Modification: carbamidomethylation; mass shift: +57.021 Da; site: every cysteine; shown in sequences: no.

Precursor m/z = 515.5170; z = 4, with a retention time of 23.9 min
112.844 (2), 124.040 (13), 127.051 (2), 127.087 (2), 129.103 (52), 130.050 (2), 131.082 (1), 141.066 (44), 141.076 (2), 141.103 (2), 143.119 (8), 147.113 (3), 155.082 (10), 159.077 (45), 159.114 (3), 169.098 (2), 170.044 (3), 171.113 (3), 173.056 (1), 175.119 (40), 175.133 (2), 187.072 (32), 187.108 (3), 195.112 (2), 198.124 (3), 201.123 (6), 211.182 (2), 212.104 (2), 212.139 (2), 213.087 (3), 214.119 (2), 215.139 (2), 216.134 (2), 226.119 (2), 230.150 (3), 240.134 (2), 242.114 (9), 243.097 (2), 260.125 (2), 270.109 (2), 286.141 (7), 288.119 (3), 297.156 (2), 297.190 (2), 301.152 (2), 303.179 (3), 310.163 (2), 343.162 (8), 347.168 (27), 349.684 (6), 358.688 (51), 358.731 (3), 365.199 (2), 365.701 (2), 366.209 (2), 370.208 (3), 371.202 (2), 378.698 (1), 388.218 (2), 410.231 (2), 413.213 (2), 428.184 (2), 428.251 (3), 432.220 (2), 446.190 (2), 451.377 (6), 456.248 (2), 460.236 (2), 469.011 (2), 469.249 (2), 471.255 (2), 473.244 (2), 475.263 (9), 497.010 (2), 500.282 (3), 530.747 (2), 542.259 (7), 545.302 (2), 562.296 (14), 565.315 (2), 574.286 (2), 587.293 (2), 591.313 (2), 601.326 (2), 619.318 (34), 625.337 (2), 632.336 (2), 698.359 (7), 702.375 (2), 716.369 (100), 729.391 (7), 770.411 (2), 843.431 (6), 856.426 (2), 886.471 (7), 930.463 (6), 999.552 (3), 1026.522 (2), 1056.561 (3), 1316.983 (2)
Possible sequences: {"GETGTKGEKGDLGLPGSKGDR": "99%"}
Modifications: none; Calculated mass: 2058.0342 Da; From protein: Macrophage receptor MARCO (MARCO, Q9UEW3); Taxon: Homo sapiens; Order not fixed by the main ion series: G1-E2, G4-T5, G7-D11, G13-L14, G19-D20
Fragment ions:
y1+: 175.119
y3+: 347.168
y4+: 475.263
y5+: 562.296
y6+: 619.318
y6++: 310.163
y7+: 716.369
y7++: 358.688
y9+: 886.471
y10+: 999.552
y10++: 500.282
y18+++: 591.313
b2+: 187.072
b3+: 288.119
b5+: 446.190
b6+: 574.286
b11++: 530.747
b12++: 587.293
y7-H2O+: 698.359
y7-H2O++: 349.684
b3-H2O+: 270.109
b5-H2O+: 428.184
a2+: 159.077
a3+: 260.125
internal PG-CO: 127.087
internal LG-CO: 143.119
internal PG: 155.082
internal LG: 171.113
internal GD: 173.056
internal SK-H2O: 198.124
internal TK-H2O: 212.139
internal SK: 216.134
internal TK: 230.150
internal PGS: 242.114
internal GDL: 286.141
internal KGD: 301.152
internal GDLG: 343.162
internal PGSK: 370.208
internal TGTK: 388.218
internal PGSKGD: 542.259

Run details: Biological source: Homo sapiens. Peptides were generated by digestion with trypsin. Peptides were fragmented with HCD.